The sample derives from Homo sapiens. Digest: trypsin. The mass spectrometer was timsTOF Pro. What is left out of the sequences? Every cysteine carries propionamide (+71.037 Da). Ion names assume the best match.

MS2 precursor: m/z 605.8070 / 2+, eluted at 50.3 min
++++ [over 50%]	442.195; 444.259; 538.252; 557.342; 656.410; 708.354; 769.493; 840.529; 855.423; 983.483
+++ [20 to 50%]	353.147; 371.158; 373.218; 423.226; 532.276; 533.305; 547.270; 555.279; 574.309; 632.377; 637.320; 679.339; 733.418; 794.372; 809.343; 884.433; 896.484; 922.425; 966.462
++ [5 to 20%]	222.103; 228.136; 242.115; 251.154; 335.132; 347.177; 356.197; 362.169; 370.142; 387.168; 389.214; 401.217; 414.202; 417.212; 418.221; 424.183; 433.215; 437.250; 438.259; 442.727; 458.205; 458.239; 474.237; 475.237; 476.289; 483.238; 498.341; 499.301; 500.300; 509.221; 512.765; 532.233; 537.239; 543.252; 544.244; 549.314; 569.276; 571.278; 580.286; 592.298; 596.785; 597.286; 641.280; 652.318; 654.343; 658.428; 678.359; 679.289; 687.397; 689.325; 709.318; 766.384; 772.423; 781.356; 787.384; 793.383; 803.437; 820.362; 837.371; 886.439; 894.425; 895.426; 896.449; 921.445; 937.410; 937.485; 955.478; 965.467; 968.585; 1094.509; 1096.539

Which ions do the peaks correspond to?
538.25 y4; 983.48 y8; 708.35 y6; 855.42 y7; 966.46 y8-NH3; 637.32 y5; 423.23 y3; 574.31 b5; 547.27 y9-H2O 2+; 1094.51 y9-NH3; 965.47 y8-H2O; 356.20 b3; 483.24 y8-H2O 2+; 228.14 b2; 597.29 precursor-NH3 2+; 362.17 int(VDF)

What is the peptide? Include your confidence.
VQQFAVDFEK (99%)

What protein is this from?
Dynamin-3 (DNM3, Q9UQ16), residues 333 to 342 (not unique: other genes encoding it, 1).

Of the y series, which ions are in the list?
y3, y4, y5, y6, y7 and y8.